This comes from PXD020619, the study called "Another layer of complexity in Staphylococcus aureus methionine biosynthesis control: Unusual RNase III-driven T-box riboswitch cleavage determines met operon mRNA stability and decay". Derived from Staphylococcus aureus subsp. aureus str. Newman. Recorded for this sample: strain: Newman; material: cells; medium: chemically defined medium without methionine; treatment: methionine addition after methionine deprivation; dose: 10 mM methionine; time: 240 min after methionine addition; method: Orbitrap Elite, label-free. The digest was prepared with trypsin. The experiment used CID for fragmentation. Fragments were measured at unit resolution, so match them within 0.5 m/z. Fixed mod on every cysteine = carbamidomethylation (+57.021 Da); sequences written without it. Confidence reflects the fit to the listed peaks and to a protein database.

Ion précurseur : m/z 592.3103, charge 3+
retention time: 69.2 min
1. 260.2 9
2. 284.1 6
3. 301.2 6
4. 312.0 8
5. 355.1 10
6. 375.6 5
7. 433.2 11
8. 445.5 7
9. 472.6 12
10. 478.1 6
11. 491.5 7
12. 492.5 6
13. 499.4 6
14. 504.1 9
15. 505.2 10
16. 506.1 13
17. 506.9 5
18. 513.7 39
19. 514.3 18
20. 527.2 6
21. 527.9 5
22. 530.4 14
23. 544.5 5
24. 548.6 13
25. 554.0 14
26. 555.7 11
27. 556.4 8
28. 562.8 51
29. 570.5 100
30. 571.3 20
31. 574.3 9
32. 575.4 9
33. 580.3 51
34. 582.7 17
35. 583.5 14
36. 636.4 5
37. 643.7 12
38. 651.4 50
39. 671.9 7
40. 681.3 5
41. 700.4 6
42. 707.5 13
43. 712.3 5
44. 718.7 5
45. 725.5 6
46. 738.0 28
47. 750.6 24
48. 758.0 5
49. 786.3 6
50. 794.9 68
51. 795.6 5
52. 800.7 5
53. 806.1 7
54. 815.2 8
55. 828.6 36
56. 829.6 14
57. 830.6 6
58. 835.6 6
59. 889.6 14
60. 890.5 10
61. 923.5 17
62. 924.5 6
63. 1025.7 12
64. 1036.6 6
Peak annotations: y4 = 433.2, y5 +F = 580.3, y6 +A = 651.4, y7 +V = 750.6, y13^2+ = 738.0, y14^2+ +N = 794.9, y14^3+ = 530.4, b3 +SVN = 301.2, b9 = 1025.7, b9^2+ = 513.7, b10^2+ +V = 562.8, b12^2+ +AF = 671.9, b13^2+ +A = 707.5, b14^2+ +T = 758.0, b15^2+ +N = 815.2, b10-18^2+ = 554.0
Peptide: SVNPPKDTWVAFATNK
Confidence: 99%
Formula: C81H123N21O24 | Theoretical neutral mass: 1773.9050 Da | Error: +2.3 ppm | Explained intensity: 43% | Protein: UPF0637 protein NWMN_0972 (NWMN_0972, A6QFW2) | Protein's organism: Staphylococcus aureus | Precursor neutral mass: 1773.909 Da | Order not fixed by the main ion series: S1-V2, P4-W9